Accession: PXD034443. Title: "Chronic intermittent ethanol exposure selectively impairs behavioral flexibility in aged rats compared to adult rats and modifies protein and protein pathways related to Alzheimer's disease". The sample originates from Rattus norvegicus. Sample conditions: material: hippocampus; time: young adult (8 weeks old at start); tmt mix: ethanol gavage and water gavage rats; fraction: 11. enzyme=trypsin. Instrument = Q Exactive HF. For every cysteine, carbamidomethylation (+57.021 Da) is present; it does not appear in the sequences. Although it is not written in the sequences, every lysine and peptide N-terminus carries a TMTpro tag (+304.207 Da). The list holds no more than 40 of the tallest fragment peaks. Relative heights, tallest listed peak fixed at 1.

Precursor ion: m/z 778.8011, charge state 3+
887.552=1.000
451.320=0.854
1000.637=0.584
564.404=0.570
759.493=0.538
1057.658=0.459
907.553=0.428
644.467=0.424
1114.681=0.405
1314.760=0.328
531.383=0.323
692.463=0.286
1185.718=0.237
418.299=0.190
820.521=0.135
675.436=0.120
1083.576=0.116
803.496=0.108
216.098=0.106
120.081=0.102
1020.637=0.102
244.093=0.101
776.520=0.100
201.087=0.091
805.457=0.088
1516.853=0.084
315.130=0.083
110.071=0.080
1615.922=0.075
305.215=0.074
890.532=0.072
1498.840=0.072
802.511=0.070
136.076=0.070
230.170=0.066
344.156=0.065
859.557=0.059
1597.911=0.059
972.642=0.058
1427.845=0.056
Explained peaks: 451.320: y1, 564.404: y2, 692.463: y3, 820.521: y4, 907.553: y5, 1020.637: y6, 418.299: b1, 531.383: b2, 644.467: b3, 759.493: b4, 887.552: b5, 1000.637: b6, 1057.658: b7, 1114.681: b8, 1185.718: b9, 1314.760: b10, 1427.845: b11, 675.436: y3-NH3, 802.511: y4-H2O, 803.496: y4-NH3, 890.532: y5-NH3, 859.557: a5, 972.642: a6, 201.087: internal AE, 216.098: internal SQ, 244.093: internal DQ, 315.130: internal GGAE, 344.156: internal SQQ, 305.215: cleaved tag
ID: LLLDQLGGAEISQQIK, confident, 99%
Modifications: only the fixed ones
Chemical formula: C92[13C]14H182N22[15N]4O31
Monoisotopic mass: 2333.3815 Da
Matched intensity: 90%
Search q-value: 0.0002
Order not shown by the fragments: none